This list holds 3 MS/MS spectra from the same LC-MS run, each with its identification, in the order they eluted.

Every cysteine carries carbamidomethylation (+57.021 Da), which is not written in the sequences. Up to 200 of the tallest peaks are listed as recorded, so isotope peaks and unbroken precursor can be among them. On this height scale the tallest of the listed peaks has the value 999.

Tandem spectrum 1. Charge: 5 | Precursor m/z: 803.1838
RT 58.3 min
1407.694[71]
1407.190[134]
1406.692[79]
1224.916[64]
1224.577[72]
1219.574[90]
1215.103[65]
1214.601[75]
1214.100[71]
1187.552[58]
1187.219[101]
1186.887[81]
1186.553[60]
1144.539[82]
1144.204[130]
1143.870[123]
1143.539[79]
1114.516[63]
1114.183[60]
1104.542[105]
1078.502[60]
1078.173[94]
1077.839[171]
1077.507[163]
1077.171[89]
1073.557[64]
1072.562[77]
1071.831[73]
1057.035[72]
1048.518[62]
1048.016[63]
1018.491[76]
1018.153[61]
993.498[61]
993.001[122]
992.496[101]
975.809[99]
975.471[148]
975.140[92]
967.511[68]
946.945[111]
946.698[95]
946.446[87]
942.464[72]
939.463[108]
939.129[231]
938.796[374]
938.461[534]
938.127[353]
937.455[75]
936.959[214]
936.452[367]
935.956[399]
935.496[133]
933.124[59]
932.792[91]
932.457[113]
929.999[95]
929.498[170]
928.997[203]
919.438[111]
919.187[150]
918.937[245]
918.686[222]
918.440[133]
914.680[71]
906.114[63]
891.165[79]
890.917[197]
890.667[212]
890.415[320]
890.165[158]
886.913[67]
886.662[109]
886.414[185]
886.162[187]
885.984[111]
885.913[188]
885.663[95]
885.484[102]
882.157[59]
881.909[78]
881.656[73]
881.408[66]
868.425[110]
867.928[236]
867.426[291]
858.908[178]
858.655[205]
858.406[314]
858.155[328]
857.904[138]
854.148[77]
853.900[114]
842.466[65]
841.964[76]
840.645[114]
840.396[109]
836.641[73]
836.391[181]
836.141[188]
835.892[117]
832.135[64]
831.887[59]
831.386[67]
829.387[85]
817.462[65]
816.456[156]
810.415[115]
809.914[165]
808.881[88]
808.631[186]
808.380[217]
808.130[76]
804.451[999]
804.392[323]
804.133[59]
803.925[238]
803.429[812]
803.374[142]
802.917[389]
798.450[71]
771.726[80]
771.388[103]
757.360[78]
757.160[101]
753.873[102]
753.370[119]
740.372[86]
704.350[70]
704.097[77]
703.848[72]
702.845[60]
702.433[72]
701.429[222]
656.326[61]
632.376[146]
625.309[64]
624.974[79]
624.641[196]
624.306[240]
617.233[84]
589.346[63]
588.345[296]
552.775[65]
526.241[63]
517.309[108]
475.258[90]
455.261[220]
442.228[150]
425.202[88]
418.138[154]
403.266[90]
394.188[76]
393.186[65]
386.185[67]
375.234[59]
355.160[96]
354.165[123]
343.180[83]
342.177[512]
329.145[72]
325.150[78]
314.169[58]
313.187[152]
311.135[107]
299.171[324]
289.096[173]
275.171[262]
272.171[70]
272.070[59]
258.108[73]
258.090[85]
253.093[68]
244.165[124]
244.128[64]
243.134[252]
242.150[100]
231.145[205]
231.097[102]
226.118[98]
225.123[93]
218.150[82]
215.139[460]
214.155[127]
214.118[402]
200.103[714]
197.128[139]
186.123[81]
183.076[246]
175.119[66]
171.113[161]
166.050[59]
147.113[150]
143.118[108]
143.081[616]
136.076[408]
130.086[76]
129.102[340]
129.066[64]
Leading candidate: [+43.0058]-VAQLEAQCQEPCKDTVQIHDITGKDCQDIANKGAK (prob. 99%)
Mods: carbamylation on the N-terminus; Theoretical neutral mass: 4010.8884 Da; Cleavages seen: 25 of 34; Measured neutral mass: 4010.883 Da
Assigned peaks:
129.102 → y(1)-H2O
130.086 → y(1)-NH3
143.081 → b(1)
147.113 → y(1)
186.123 → a(2)
214.118 → b(2)
218.150 → y(2)
275.171 → y(3)
299.171 → int. IAN
311.135 → int. EAQ-H2O
313.187 → int. AQL
314.169 → int. LEA
325.150 → b(3)-NH3
329.145 → int. EAQ
342.177 → b(3)
343.180 → b(3) isotope
355.160 → int. QEP
386.185 → int. PCK
403.266 → y(4)
418.138 → int. CQE
442.228 → int. AQLE
455.261 → b(4)
517.309 → y(5)
552.775 → y(10)++
588.345 → y(6)
589.346 → y(6) isotope
624.306 → y(17)+++
624.641 → y(17)+++ isotope
624.974 → y(17)+++ 2nd isotope
625.309 → y(17)+++ 3rd isotope
701.429 → y(7)
702.433 → y(7) isotope
702.845 → y(13)++
753.370 → y(14)++
753.873 → y(14)++ isotope
771.388 → y(21)+++
771.726 → y(21)+++ isotope
798.450 → y(8)-H2O
809.914 → y(15)++
810.415 → y(15)++ isotope
816.456 → y(8)
817.462 → y(8) isotope
836.391 → b(21)+++
867.426 → y(16)++
867.928 → y(16)++ isotope
868.425 → y(16)++ 2nd isotope
935.956 → y(17)++
936.452 → y(17)++ isotope
936.959 → y(17)++ 2nd isotope
937.455 → y(17)++ 3rd isotope
938.127 → y(25)+++
938.461 → y(25)+++ isotope
938.796 → y(25)+++ 2nd isotope
939.129 → y(25)+++ 3rd isotope
992.496 → y(18)++
993.001 → y(18)++ isotope
993.498 → y(18)++ 2nd isotope
1048.016 → y(19)-NH3++
1048.518 → y(19)-NH3++ isotope
1077.171 → y(28)+++
1077.507 → y(28)+++ isotope
1077.839 → y(28)+++ 2nd isotope
1078.173 → y(28)+++ 3rd isotope
1104.542 → y(10)
1143.539 → y(30)+++
1143.870 → y(30)+++ isotope
1144.204 → y(30)+++ 2nd isotope
1144.539 → y(30)+++ 3rd isotope
1186.553 → y(31)+++
1186.887 → y(31)+++ isotope
1187.219 → y(31)+++ 2nd isotope
1187.552 → y(31)+++ 3rd isotope
1214.100 → y(22)++
1214.601 → y(22)++ isotope
1215.103 → y(22)++ 2nd isotope
1219.574 → y(11)
1406.692 → y(25)++
1407.190 → y(25)++ isotope
1407.694 → y(25)++ 2nd isotope

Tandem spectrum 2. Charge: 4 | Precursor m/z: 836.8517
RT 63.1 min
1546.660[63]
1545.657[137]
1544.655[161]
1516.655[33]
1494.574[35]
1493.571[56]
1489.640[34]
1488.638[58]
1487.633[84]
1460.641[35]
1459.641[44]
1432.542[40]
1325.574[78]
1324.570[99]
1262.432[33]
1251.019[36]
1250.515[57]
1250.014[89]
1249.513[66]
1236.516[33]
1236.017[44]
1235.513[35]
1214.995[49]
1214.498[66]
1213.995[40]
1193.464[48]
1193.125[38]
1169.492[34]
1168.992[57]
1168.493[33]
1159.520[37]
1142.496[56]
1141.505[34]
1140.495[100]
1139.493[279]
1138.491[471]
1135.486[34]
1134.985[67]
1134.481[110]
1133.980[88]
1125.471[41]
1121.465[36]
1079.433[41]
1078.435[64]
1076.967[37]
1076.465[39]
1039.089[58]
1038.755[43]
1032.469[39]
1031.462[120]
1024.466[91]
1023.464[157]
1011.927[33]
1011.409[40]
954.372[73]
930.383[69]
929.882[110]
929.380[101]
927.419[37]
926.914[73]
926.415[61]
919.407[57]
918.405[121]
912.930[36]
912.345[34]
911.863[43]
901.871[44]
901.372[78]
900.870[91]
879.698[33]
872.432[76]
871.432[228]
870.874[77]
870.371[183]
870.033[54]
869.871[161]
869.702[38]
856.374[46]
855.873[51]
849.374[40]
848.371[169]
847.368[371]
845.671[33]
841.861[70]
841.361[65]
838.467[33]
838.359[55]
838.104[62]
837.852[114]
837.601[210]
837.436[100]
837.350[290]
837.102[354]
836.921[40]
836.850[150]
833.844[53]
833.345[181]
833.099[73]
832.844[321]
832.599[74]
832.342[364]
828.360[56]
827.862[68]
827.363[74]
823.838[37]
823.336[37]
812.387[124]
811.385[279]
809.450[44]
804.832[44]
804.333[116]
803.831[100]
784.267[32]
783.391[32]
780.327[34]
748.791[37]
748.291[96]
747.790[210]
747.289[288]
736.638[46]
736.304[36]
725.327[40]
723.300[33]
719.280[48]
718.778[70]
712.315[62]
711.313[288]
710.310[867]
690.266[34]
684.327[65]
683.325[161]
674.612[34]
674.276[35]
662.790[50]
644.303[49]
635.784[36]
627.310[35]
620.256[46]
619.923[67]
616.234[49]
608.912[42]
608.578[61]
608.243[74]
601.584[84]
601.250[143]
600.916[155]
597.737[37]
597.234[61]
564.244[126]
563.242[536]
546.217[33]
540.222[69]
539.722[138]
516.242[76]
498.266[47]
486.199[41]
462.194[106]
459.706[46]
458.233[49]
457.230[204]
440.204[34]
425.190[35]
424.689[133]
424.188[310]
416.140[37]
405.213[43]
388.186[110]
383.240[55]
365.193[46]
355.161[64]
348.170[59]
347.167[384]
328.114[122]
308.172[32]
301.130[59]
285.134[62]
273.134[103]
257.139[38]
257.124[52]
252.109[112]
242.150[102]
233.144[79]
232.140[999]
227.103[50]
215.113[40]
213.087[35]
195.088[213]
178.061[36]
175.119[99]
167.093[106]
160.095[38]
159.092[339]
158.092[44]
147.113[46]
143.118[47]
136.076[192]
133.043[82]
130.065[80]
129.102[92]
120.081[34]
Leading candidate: NWRPEQPDDWYGHGLGGGEDCAHFTDDGR (prob. 99%)
Mods: only the fixed ones; Theoretical neutral mass: 3343.3762 Da; Cleavages seen: 24 of 28; Measured neutral mass: 3343.378 Da
Assigned peaks:
120.081 → Imm-F
133.043 → Imm-C(cam)
136.076 → Imm-Y
158.092 → y(1)-NH3
159.092 → Imm-W
160.095 → Imm-W isotope
167.093 → int. GH-CO
175.119 → y(1)
195.088 → int. GH
213.087 → int. PD
215.113 → y(2)-NH3
227.103 → int. PE
232.140 → y(2)
233.144 → y(2) isotope
252.109 → int. GHG
257.139 → int. HF-CO
273.134 → a(2)
285.134 → int. HF
301.130 → b(2)
308.172 → int. HGL
328.114 → int. PDD
347.167 → y(3)
348.170 → y(3) isotope
355.161 → int. PEQ
365.193 → int. GHGL
424.188 → y(7)++
424.689 → y(7)++ isotope
425.190 → y(7)++ 2nd isotope
440.204 → b(3)-NH3
457.230 → b(3)
458.233 → b(3) isotope
459.706 → y(8)++
462.194 → y(4)
539.722 → y(9)++
540.222 → y(9)++ isotope
546.217 → y(5)-NH3
563.242 → y(5)
564.244 → y(5) isotope
597.234 → y(10)++
597.737 → y(10)++ isotope
600.916 → y(17)+++
601.250 → y(17)+++ isotope
601.584 → y(17)+++ 2nd isotope
619.923 → y(18)+++
620.256 → y(18)+++ isotope
662.790 → b(10)++
674.276 → y(19)+++
674.612 → y(19)+++ isotope
683.325 → b(5)
684.327 → b(5) isotope
690.266 → y(12)++
710.310 → y(6)
711.313 → y(6) isotope
712.315 → y(6) 2nd isotope
718.778 → y(13)++
719.280 → y(13)++ isotope
736.304 → y(20)+++
736.638 → y(20)+++ isotope
747.289 → y(14)++
747.790 → y(14)++ isotope
748.291 → y(14)++ 2nd isotope
748.791 → y(14)++ 3rd isotope
783.391 → a(6)
803.831 → y(15)++
804.333 → y(15)++ isotope
804.832 → y(15)++ 2nd isotope
811.385 → b(6)
812.387 → b(6) isotope
823.336 → y(16)-H2O++
823.838 → y(16)-H2O++ isotope
832.342 → y(16)++
832.599 → precursor-NH3++++
832.844 → y(16)++ isotope
833.345 → y(16)++ 2nd isotope
833.844 → y(16)++ 3rd isotope
836.850 → precursor++++
837.102 → precursor++++ isotope
837.350 → precursor++++ 2nd isotope
837.601 → precursor++++ 3rd isotope
841.361 → b(13)++
841.861 → b(13)++ isotope
847.368 → y(7)
848.371 → y(7) isotope
849.374 → y(7) 2nd isotope
869.871 → b(14)++
870.371 → b(14)++ isotope
870.874 → b(14)++ 2nd isotope
900.870 → y(17)++
901.372 → y(17)++ isotope
901.871 → y(17)++ 2nd isotope
918.405 → y(8)
919.407 → y(8) isotope
926.415 → b(15)++
926.914 → b(15)++ isotope
927.419 → b(15)++ 2nd isotope
929.380 → y(18)++
929.882 → y(18)++ isotope
930.383 → y(18)++ 2nd isotope
1023.464 → b(8)
1024.466 → b(8) isotope
1076.465 → b(19)++
1076.967 → b(19)++ isotope
1078.435 → y(9)
1079.433 → y(9) isotope
1121.465 → b(9)-NH3
1125.471 → b(20)-NH3++
1133.980 → b(20)++
1134.481 → b(20)++ isotope
1134.985 → b(20)++ 2nd isotope
1135.486 → b(20)++ 3rd isotope
1138.491 → b(9)
1139.493 → b(9) isotope
1140.495 → b(9) 2nd isotope
1141.505 → b(9) 3rd isotope
1213.995 → b(21)++
1214.498 → b(21)++ isotope
1214.995 → b(21)++ 2nd isotope
1249.513 → b(22)++
1250.014 → b(22)++ isotope
1250.515 → b(22)++ 2nd isotope
1251.019 → b(22)++ 3rd isotope
1324.570 → b(10)
1325.574 → b(10) isotope
1459.641 → a(11)
1460.641 → a(11) isotope
1487.633 → b(11)
1488.638 → b(11) isotope
1489.640 → b(11) 2nd isotope
1493.571 → y(14)
1494.574 → y(14) isotope
1516.655 → a(12)
1544.655 → b(12)
1545.657 → b(12) isotope
1546.660 → b(12) 2nd isotope

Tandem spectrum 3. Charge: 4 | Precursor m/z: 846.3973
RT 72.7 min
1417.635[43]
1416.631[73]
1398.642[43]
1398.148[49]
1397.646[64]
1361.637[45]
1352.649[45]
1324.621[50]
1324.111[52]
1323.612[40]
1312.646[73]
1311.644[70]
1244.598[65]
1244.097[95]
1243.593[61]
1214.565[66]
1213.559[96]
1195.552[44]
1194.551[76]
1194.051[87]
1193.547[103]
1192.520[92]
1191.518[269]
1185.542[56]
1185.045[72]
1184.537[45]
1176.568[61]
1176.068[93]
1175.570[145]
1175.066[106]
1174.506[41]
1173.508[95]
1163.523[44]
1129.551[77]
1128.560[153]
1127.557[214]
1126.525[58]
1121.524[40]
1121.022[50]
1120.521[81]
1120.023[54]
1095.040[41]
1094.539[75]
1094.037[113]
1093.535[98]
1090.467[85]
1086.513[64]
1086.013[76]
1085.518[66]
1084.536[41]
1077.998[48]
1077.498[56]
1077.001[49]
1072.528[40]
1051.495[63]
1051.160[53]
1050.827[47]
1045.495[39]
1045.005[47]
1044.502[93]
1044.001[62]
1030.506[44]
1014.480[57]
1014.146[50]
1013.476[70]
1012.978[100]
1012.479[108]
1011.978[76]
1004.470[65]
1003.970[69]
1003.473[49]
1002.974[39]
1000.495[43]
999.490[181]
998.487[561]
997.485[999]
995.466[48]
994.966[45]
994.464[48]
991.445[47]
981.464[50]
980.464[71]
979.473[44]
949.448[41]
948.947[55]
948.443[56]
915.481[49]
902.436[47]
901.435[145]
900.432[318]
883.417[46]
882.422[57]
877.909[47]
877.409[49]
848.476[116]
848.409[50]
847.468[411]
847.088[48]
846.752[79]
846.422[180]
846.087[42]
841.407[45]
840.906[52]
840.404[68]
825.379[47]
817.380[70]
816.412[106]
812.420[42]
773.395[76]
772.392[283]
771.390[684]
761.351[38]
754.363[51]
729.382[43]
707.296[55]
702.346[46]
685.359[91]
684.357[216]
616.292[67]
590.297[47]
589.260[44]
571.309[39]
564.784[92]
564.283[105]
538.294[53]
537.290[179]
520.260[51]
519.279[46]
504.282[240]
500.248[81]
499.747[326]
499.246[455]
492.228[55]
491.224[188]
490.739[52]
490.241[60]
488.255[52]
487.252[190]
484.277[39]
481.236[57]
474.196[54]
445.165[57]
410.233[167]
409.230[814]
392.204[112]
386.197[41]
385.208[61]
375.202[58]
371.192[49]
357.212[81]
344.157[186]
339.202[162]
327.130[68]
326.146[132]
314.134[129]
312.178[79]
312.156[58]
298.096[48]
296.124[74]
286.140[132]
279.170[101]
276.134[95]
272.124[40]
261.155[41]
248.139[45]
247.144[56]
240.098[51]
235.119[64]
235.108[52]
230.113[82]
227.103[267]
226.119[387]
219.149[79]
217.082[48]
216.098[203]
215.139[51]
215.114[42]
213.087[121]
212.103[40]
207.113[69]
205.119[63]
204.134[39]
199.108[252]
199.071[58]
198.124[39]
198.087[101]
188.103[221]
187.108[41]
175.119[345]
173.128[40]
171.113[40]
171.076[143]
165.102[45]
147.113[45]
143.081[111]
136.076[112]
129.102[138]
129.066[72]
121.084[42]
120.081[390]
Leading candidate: NTQFVFCHYVVSRDPTAFSEPESFQPHR (prob. 99%)
Mods: only the fixed ones; Theoretical neutral mass: 3381.5625 Da; Cleavages seen: 22 of 27; Measured neutral mass: 3381.560 Da
Assigned peaks:
120.081 → Imm-F
121.084 → Imm-F isotope
136.076 → Imm-Y
171.113 → int. PT-CO
175.119 → y(1)
187.108 → int. VS
188.103 → a(2)
198.087 → b(2)-H2O
198.124 → int. QP-CO
199.071 → b(2)-NH3
199.108 → int. PT
205.119 → y(3)++
207.113 → int. FS-CO
212.103 → int. TQ-H2O
213.087 → int. DP
216.098 → b(2)
217.082 → int. SE
219.149 → int. FV-CO
226.119 → int. QP
227.103 → int. EP
230.113 → int. TQ
235.108 → int. FS
235.119 → int. PH
247.144 → int. FV
248.139 → int. QF-CO
276.134 → int. QF
296.124 → int. DPT-H2O
298.096 → int. CH
312.178 → y(2)
314.134 → int. DPT
326.146 → b(3)-H2O
327.130 → b(3)-NH3
344.157 → b(3)
375.202 → int. QFV
386.197 → y(6)++
392.204 → y(3)-NH3
409.230 → y(3)
410.233 → y(3) isotope
445.165 → int. FCH
474.196 → b(4)-NH3
490.241 → y(8)-H2O++
490.739 → y(8)-H2O++ isotope
491.224 → b(4)
492.228 → b(4) isotope
499.246 → y(8)++
499.747 → y(8)++ isotope
500.248 → y(8)++ 2nd isotope
519.279 → y(4)-H2O
520.260 → y(4)-NH3
537.290 → y(4)
538.294 → y(4) isotope
589.260 → int. PESFQ
590.297 → b(5)
684.357 → y(5)
685.359 → y(5) isotope
754.363 → y(6)-NH3
771.390 → y(6)
772.392 → y(6) isotope
773.395 → y(6) 2nd isotope
877.409 → b(14)++
877.909 → b(14)++ isotope
882.422 → y(7)-H2O
883.417 → y(7)-H2O isotope
900.432 → y(7)
901.435 → y(7) isotope
902.436 → y(7) 2nd isotope
979.473 → y(8)-H2O
980.464 → y(8)-NH3
981.464 → y(8)-NH3 isotope
994.464 → y(17)++
994.966 → y(17)++ isotope
995.466 → y(17)++ 2nd isotope
997.485 → y(8)
998.487 → y(8) isotope
999.490 → y(8) 2nd isotope
1000.495 → y(8) 3rd isotope
1002.974 → b(17)-H2O++
1003.473 → b(17)-H2O++ isotope
1003.970 → b(17)-H2O++ 2nd isotope
1004.470 → b(17)-H2O++ 3rd isotope
1011.978 → b(17)++
1012.479 → b(17)++ isotope
1012.978 → b(17)++ 2nd isotope
1013.476 → b(17)++ 3rd isotope
1044.001 → y(18)++
1044.502 → y(18)++ isotope
1045.005 → y(18)++ 2nd isotope
1077.001 → b(18)-NH3++
1077.498 → b(18)-NH3++ isotope
1077.998 → b(18)-NH3++ 2nd isotope
1084.536 → y(19)-H2O++
1085.518 → b(18)++
1086.013 → b(18)++ isotope
1086.513 → b(18)++ 2nd isotope
1093.535 → y(19)++
1094.037 → y(19)++ isotope
1094.539 → y(19)++ 2nd isotope
1095.040 → y(19)++ 3rd isotope
1120.023 → b(19)-H2O++
1120.521 → b(19)-NH3++
1121.022 → b(19)-NH3++ isotope
1121.524 → b(19)-NH3++ 2nd isotope
1126.525 → y(9)
1175.066 → y(20)++
1175.570 → y(20)++ isotope
1176.068 → y(20)++ 2nd isotope
1176.568 → y(20)++ 3rd isotope
1184.537 → b(20)-H2O++
1185.045 → b(20)-NH3++
1185.542 → b(20)-NH3++ isotope
1193.547 → b(20)++
1194.051 → b(20)++ isotope
1194.551 → b(20)++ 2nd isotope
1213.559 → y(10)
1214.565 → y(10) isotope
1243.593 → y(21)++
1244.097 → y(21)++ isotope
1244.598 → y(21)++ 2nd isotope
1323.612 → y(22)++
1324.111 → y(22)++ isotope
1324.621 → y(22)++ 2nd isotope

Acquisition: Organism of origin: Homo sapiens. Sample details: clinical group: histologically normal; time: fetal; material: liver; extract: basic reversed-phase peptide fractionation; method: basic reversed-phase fractionation, LTQ Orbitrap Elite; fraction: 25. Proteins were cut into peptides with trypsin. Fragmentation was carried out by HCD.